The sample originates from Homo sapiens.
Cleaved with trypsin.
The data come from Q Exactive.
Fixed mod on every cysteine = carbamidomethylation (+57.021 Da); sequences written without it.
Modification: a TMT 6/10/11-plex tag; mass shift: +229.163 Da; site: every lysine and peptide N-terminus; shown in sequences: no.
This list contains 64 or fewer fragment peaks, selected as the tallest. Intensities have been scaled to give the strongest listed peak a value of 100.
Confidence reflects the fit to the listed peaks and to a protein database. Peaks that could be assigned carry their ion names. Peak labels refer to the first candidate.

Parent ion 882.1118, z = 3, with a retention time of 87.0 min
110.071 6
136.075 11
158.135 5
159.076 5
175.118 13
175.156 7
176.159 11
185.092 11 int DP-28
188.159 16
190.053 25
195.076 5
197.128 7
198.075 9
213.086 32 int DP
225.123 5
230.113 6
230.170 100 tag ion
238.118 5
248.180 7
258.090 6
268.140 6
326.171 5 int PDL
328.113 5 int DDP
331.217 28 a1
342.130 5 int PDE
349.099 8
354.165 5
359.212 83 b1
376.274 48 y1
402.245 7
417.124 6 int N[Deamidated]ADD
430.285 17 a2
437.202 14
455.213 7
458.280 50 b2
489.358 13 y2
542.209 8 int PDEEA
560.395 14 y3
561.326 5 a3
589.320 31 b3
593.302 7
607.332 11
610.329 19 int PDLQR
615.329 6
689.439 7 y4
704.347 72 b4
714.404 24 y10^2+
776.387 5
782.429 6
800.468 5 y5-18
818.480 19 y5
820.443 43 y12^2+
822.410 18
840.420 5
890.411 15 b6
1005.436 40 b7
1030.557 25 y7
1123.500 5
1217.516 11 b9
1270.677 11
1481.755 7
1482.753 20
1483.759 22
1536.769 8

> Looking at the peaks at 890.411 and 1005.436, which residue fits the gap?
The distance between the peaks is 115.025, which fits the residue mass of aspartate (D), 115.027.

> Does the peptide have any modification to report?
Yes: deamidation on N4.

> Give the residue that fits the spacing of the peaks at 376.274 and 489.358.
The spacing comes out at 113.084. That corresponds to leucine or isoleucine (L/I), residue mass 113.084.

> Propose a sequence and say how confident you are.
EVMN[Deamidated]ADDPDLQRPDEEAIK
Certainty: 0.99

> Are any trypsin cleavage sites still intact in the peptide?
None were missed.

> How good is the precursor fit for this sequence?
Error +1.2 ppm vs. calculated m/z 882.1107.

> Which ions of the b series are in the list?
b1, b2, b3, b4, b6, b7 and b9.